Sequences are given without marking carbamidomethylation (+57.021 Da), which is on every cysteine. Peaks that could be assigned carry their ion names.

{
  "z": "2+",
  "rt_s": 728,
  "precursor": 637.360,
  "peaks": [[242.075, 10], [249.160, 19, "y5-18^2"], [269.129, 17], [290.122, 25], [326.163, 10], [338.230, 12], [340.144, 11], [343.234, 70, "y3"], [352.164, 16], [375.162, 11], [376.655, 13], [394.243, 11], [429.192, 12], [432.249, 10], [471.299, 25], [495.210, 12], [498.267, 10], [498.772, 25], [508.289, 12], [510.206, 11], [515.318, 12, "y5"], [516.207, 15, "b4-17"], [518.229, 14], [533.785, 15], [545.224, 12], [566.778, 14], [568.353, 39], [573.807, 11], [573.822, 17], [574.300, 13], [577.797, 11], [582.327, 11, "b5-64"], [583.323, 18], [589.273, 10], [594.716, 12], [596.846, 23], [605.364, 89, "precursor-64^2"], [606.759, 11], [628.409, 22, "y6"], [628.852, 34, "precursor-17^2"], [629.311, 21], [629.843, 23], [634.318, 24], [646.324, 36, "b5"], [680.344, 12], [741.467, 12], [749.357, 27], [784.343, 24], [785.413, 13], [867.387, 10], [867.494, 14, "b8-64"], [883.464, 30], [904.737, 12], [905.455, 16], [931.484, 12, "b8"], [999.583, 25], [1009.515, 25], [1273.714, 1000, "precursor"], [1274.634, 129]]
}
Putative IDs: {"KM(+15.99)QEILTAPVK": 0.90}
Calculated monoisotopic mass: 1272.7112 Da | Share of listed intensity explained: 60% | Backbone bonds with an ion: 3 of 10 | Order not fixed by the main ion series: K1-I5, T7-A8, P9-K11

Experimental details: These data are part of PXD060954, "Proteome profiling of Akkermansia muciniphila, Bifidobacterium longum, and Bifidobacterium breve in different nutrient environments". The sample under study is from Akkermansia muciniphila ATCC BAA-835. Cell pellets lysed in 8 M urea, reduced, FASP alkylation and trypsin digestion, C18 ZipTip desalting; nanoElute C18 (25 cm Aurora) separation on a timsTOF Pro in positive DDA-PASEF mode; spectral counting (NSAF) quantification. The sample: strain: ATCC BAA-835; treatment: monoculture; medium: BHI base medium; material: cell pellet; time: 24 h. Protease used: trypsin. The instrument in this experiment was timsTOF Pro.